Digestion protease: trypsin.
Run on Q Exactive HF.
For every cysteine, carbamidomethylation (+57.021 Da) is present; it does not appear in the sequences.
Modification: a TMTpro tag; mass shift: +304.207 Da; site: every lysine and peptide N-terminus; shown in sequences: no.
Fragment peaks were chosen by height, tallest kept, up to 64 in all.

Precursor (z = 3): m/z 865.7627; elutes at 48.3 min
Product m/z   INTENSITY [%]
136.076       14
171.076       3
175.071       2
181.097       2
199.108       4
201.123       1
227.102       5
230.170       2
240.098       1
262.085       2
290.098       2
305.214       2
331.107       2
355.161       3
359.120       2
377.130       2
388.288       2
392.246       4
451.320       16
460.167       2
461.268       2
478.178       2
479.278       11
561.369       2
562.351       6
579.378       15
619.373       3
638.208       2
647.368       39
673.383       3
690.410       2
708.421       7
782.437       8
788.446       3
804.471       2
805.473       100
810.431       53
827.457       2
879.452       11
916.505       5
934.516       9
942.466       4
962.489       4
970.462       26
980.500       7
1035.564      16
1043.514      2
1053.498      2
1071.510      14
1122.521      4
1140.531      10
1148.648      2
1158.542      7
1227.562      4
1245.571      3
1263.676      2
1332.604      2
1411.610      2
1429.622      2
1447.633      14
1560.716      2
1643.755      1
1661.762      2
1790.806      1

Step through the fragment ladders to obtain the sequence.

The precursor has m/z 865.7627 and charge 3+, which gives a neutral mass of 2594.266 Da.

y series, read from the C-terminus, starting from water plus a proton (19.018):
y1 451.320: +432.302 = K(+304.21)
y2 579.378: +128.058 = Q
y3 708.421: +129.043 = E
y4 805.473: +97.052 = P
y5 934.516: +129.043 = E
y6 1035.564: +101.048 = T
y7 1148.648: +113.084 = L/I
y8 1263.676: +115.028 = D
Last y -> MH+ (whole peptide): 1331.60 = an unassigned stretch

b ladder (N-terminus first), start = proton (1.007):
b1 392.246: +391.239 = S with the terminal +304.21
b2 479.278: +87.032 = S
b4 647.368: +168.090 = a gap, perhaps A + P
b5 810.431: +163.063 = Y
b6 970.462: +160.031 = C(+57.02)
b7 1071.510: +101.048 = T
b8 1158.542: +87.032 = S
b9 1245.571: +87.029 = S
b10 1332.604: +87.033 = S
b11 1447.633: +115.029 = D
b12 1560.716: +113.083 = L/I
b13 1661.762: +101.046 = T
b14 1790.806: +129.044 = E

These steps get as far as SS[168.090]YCTSSSDLTEPEQK, leaving the gaps open. Leu and Ile weigh the same, so both are written L.

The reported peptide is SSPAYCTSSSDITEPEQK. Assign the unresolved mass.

PA weighs 168.090, for the gap of 168.090.
Calculated mass 2594.267 Da; observed 2594.266 Da.

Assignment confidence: high
Ions assigned: 451.320 (y1) | 579.378 (y2) | 708.421 (y3) | 805.473 (y4) | 934.516 (y5) | 1035.564 (y6) | 1148.648 (y7) | 1263.676 (y8) | 392.246 (b1) | 479.278 (b2) | 647.368 (b4) | 810.431 (b5) | 970.462 (b6) | 1071.510 (b7) | 1158.542 (b8) | 1245.571 (b9) | 1332.604 (b10) | 1447.633 (b11) | 1560.716 (b12) | 1661.762 (b13) | 1790.806 (b14) | 561.369 (y2-H2O) | 562.351 (y2-NH3) | 690.410 (y3-H2O) | 788.446 (y4-NH3) | 916.505 (y5-H2O) | 461.268 (b2-H2O) | 1053.498 (b7-H2O) | 1140.531 (b8-H2O) | 1227.562 (b9-H2O) | 1429.622 (b11-H2O) | 1643.755 (b13-H2O) | 619.373 (a4) | 782.437 (a5) | 942.466 (a6) | 1043.514 (a7) | 175.071 (internal SS) | 199.108 (internal EP-CO) | 227.102 (internal EP) | 262.085 (internal CT) | 290.098 (internal SSD) | 355.161 (internal PEQ) | 377.130 (internal SSSD) | 136.076 (Imm-Y) | 305.214 (whole tag)